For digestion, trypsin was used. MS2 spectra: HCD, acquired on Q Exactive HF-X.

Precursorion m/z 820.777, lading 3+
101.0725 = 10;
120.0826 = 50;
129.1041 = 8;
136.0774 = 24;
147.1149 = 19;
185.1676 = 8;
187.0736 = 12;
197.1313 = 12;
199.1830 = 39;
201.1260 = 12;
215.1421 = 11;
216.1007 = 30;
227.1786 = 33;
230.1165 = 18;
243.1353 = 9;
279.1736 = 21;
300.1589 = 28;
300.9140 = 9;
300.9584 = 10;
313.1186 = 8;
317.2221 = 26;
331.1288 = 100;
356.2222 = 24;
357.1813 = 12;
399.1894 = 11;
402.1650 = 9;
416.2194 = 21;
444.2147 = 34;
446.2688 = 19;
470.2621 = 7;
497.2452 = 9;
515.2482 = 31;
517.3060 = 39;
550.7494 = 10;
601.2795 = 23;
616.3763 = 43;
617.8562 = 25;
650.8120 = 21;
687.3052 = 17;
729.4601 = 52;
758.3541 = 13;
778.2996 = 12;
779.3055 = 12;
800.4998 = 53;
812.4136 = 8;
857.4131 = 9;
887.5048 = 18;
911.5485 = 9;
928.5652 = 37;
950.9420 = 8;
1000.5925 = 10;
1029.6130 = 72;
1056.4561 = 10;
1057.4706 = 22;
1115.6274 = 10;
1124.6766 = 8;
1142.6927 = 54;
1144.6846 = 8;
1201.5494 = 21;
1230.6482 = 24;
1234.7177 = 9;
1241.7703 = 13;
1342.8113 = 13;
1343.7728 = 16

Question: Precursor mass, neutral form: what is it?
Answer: 2459.309 Da [(m/z − 1.00728) × 3].

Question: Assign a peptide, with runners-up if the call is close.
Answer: TNDIAGDGTTTATVLTQAIVAEGLK
P(correct): 0.99
Also possible: none

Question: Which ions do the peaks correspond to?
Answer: imm Q = 101.07, y1-H2O+ = 129.10, y1+ = 147.11, internal EG = 187.07, internal LT-H2O = 197.13, internal TV = 201.13, internal LT = 215.14, b2+ = 216.10, internal TQ = 230.12, internal DIA = 300.16, b3-H2O+ = 313.12, y3+ = 317.22, b3+ = 331.13, internal DIAG = 357.18, a4+ = 416.22, b4+ = 444.21, y4+ = 446.27, b5-H2O+ = 497.25, b5+ = 515.25, y5+ = 517.31, y6+ = 616.38, b7+ = 687.31, y7+ = 729.46, y8+ = 800.50, y18++ = 887.50, y9+ = 928.57, y10+ = 1029.61, y11-H2O+ = 1124.68, y11+ = 1142.69, b13-H2O+ = 1201.55, y12+ = 1241.77, y13+ = 1342.81

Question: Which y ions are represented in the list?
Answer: y1, y3, y4, y5, y6, y7, y8, y9, y10, y11, y12, y13 and y18.

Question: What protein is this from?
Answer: Chaperonin GroEL (groL, A0AB35G257, Leuconostoc gelidum), residues 80 to 104; the same sequence is also encoded elsewhere (other genes: 2).

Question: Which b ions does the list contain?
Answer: b2, b3, b4, b5 and b7.

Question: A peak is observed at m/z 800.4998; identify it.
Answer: m/z 800.4998 is y8+: the last 8 residues (AIVAEGLK), charge 1+.